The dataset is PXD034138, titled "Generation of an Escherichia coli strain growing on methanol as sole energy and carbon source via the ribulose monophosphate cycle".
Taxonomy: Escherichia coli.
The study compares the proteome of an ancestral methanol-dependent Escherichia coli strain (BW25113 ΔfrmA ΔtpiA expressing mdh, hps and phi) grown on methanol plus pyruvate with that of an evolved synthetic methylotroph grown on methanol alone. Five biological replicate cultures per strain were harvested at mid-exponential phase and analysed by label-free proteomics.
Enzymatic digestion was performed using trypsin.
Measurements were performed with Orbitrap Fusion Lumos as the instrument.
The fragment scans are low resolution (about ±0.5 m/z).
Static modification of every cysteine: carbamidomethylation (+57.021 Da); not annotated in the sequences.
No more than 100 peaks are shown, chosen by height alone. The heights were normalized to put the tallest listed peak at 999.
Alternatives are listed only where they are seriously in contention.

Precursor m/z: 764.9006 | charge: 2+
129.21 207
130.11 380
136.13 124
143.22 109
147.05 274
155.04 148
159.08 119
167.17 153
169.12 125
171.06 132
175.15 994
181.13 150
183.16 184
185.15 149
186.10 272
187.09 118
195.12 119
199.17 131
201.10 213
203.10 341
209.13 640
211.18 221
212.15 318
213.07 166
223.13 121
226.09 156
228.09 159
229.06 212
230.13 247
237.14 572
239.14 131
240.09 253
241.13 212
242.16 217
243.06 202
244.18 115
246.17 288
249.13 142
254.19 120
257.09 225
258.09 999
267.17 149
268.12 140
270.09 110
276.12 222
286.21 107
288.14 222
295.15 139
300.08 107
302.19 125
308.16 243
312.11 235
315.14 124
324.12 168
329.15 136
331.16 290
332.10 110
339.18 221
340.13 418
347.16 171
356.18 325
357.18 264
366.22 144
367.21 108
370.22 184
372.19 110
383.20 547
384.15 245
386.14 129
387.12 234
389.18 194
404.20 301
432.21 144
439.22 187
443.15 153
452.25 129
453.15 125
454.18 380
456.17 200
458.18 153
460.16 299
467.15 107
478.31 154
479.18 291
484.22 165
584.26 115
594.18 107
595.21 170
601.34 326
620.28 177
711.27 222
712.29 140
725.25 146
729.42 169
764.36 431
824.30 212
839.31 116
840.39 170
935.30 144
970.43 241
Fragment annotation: 175.15 is a2; 383.20 is y3; 130.11 is y1-NH3; 454.18 is y4; 203.10 is b2; 601.34 is y5; 460.16 is b4; 331.16 is b3; 246.17 is y2; 147.05 is y1; 970.43 is y8; 840.39 is y7-NH3; 729.42 is y6; 443.15 is b4-NH3; 185.15 is b2-H2O; 366.22 is y3-NH3; 432.21 is a4; 584.26 is y5-NH3
Call: AMQEVLQQFAHVK
Assignment confidence: firm, 99%
Not ruled out: nothing close
PTMs: none | Elemental formula: C68H109N19O19S | Precursor error: -0.1 ppm | Bond coverage: 10 of 12 | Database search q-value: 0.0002 | Taxon: Escherichia coli